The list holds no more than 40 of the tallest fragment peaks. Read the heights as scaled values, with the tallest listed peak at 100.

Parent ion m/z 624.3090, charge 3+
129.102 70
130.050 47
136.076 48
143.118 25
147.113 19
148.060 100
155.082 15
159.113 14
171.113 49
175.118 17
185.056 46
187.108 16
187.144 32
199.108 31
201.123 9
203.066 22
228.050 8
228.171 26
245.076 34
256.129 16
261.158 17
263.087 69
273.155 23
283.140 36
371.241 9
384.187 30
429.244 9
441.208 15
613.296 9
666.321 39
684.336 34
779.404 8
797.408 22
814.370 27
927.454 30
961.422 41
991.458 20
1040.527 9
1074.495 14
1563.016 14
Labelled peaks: 148.060 [y1 +E] | 263.087 [y2 +D] | 961.422 [y9] | 1074.495 [y10 +L] | 199.108 [b2 +TP] | 256.129 [b3 +G] | 384.187 [b4 +Q] | 441.208 [b5 +G] | 613.296 [b7 +TA] | 684.336 [b8 +A] | 797.408 [b9 +I] | 130.050 [y1-H2O] | 245.076 [y2-H2O] | 666.321 [b8-H2O] | 779.404 [b9-H2O] | 171.113 [a2] | 155.082 [int(PG)] | 185.056 [int(SD-H2O)] | 203.066 [int(SD)] | 283.140 [int(PGQ)] | 371.241 [int(LTR)]
Assignment: TPGQGTAAILTRPAEGSDE
Match confidence: very high, 99%
Modifications: none
Intensity explained: 61%
Bond coverage: 10 of 18
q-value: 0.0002
Protein: Proteasome subunit alpha type (BJF96_g3158, A0A2J8D421)
Residues: 250-268
Precursor neutral mass: 1869.905 Da

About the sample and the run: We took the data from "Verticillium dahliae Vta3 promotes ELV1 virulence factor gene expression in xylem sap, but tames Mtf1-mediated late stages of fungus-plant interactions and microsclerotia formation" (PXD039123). The sample derives from Verticillium dahliae JR2. The sample: strain: JR2; material: mycelium; medium: potato dextrose medium; time: 5 days growth; extract: GFP-Trap pull-down eluate. Enzyme: trypsin. MS/MS acquired on Q Exactive HF. Fragments with a clear isotope pattern were recalculated as singly charged ions.